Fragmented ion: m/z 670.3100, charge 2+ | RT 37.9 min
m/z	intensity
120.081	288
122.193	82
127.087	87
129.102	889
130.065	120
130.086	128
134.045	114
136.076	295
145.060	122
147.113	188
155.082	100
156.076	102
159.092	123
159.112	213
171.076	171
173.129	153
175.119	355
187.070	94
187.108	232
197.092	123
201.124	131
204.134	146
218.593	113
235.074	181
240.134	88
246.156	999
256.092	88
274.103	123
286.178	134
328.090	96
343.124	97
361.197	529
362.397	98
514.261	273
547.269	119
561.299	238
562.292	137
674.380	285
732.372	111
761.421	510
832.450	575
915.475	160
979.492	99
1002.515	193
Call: SGESM(+15.99)ASLSLDAR
Match probability: 99%
Calculated monoisotopic mass: 1338.6085 Da; Precursor mass error: -2.3 ppm; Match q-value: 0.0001; Neutral mass: 1338.605 Da
Ions assigned:
145.06  b(2)
175.12  y(1)
246.16  y(2)
256.09  b(3)-H2O
274.10  b(3)
343.12  b(4)-H2O
561.30  y(5)
674.38  y(6)
761.42  y(7)
832.45  y(8)
979.49  y(9)
1002.52  y(10)-CH4SO

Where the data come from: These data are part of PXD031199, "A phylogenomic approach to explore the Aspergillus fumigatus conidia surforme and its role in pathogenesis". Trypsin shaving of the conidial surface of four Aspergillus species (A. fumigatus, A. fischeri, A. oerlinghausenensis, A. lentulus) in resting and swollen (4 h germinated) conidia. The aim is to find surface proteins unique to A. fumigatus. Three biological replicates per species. Sample conditions: material: conidial surface peptides (trypsin shaving); medium: potato dextrose agar. Proteolytic enzyme: trypsin. Recorded on Q Exactive HF.